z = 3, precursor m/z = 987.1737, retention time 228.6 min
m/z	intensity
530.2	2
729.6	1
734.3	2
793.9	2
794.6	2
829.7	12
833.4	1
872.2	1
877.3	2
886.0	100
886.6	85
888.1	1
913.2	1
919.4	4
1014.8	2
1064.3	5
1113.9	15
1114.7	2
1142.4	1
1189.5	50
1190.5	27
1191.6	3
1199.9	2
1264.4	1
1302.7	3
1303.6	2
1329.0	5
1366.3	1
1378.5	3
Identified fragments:
b12^2 886.0
y10 1189.5
y10+i 1190.5
b16^2 1113.9
b11^2 829.7
b15^2 1064.3
b20^2 1329.0
b21^2 1378.5
y11 1302.7
y6 734.3
y11+i 1303.6
y7 833.4
Top hit: (+229.16)-ALNDLK(+229.16)DQTEAIPC(+57.02)VVGDEEVW
Match confidence: 0.99
Other contenders: none found
Precursor error: -1.9 ppm
Backbone bonds with an ion: 6 of 21
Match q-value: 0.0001
Observed mass: 2958.499 Da
Termini: one end was not made by the enzyme

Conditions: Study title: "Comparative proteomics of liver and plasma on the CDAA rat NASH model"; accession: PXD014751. The sample was obtained from Rattus norvegicus. Sample details: strain: Han Wistar (RjHan:WI); time: 12 weeks on diet; diet: CDAA and CSAA animals mixed in one TMT plex. The sample was digested using trypsin. MS2 spectra: CID, acquired on Orbitrap Fusion Lumos. Low-resolution MS/MS; allow 0.5 m/z on fragment masses.